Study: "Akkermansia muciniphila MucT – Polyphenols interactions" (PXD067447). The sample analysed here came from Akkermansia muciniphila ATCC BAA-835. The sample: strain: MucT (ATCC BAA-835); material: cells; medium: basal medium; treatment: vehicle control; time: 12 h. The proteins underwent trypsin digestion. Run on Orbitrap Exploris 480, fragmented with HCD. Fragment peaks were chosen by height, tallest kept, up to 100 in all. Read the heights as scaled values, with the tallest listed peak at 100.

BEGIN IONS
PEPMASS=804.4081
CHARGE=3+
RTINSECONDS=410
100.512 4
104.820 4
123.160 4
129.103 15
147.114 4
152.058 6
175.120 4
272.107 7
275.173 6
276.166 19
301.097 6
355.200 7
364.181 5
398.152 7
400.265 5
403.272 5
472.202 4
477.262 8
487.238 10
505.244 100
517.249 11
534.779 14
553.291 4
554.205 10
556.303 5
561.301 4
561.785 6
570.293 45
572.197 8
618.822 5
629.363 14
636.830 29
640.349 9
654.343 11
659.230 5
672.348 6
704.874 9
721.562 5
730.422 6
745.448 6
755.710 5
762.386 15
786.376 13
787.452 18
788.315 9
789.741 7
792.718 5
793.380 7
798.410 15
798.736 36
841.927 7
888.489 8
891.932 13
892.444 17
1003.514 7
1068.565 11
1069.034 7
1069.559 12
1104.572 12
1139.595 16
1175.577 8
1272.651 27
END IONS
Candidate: RKPEEKGQDAPATDSATPEKQK (99%)
Modified residues: none
Calculated monoisotopic mass: 2410.2088 Da
Intensity explained: 53%
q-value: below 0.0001
From protein: Uncharacterized protein (Amuc_1704, B2UMG6)
Position in protein: 478-499
Taxon: Akkermansia muciniphila
Measured neutral mass: 2410.202 Da
Residues whose order the peaks leave open: R1-E5, K6-Q8, S15-A16, P18-E19
Explained peaks: 147.114 -> y1, 275.173 -> y2, 403.272 -> y3, 629.363 -> y5, 730.422 -> y6, 888.489 -> y8, 1003.514 -> y9, 1104.572 -> y10, 1175.577 -> y11, 1272.651 -> y12, 636.830 -> y12++, 672.348 -> y13++, 640.349 -> b5, 477.262 -> b8++, 1068.565 -> b9, 534.779 -> b9++, 1139.595 -> b10, 570.293 -> b10++, 618.822 -> b11++, 654.343 -> b12++, 704.874 -> b13++, 762.386 -> b14++, 891.932 -> b17++, 1069.034 -> b20++, 129.103 -> y1-H2O, 561.301 -> b10-H2O++, 561.785 -> b10-NH3++, 798.410 -> precursor-H2O+++, 798.736 -> precursor-NH3+++, 355.200 -> int KPE